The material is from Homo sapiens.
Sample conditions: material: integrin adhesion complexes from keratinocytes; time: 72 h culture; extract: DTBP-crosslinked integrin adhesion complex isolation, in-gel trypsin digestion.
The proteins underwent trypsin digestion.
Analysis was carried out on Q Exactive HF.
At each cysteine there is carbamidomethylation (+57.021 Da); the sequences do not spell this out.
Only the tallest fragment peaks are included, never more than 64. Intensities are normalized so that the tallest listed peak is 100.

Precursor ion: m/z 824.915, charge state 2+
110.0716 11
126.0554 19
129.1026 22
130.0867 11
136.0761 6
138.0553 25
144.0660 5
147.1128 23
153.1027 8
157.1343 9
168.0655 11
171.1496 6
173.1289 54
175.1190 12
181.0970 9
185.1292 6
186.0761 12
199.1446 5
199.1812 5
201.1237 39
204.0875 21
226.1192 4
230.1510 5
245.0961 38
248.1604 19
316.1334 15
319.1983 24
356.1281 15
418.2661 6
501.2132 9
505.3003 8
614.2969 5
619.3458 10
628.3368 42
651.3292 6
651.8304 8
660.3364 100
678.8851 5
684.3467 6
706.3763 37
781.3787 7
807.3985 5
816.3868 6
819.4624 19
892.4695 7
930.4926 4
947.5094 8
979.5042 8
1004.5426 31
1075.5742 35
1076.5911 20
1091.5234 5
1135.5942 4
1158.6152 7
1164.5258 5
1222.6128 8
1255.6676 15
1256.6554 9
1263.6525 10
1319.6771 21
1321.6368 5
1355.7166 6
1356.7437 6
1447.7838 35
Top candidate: SLEPM[Oxidation]AGQLSNSVATK
Confidence: 0.99
Elemental formula: C68H117N19O26S
Source protein: Enhancer of mRNA-decapping protein 4 (EDC4, Q6P2E9)
Protein positions: 1058-1073
Species: Homo sapiens
Observed mass: 1647.815 Da
Peak identities:
y1-H2O: 129.1026
y1-NH3: 130.0867
y1: 147.1128
a2: 173.1289
b2: 201.1237
y2-H2O: 230.1510
internal PM[Oxidation]: 245.0961
y2: 248.1604
internal PM[Oxidation]A: 316.1334
y3: 319.1983
y4: 418.2661
internal PM[Oxidation]AGQ: 501.2132
y5: 505.3003
internal PM[Oxidation]AGQL: 614.2969
y6: 619.3458
y13-CH4SO++: 628.3368
y13-H2O++: 651.3292
y13-NH3++: 651.8304
y13++: 660.3364
y7: 706.3763
y8: 819.4624
y9-NH3: 930.4926
y9: 947.5094
y10: 1004.5426
y11: 1075.5742
y12-CH4SO: 1158.6152
y12: 1222.6128
y13-CH4SO: 1255.6676
y13: 1319.6771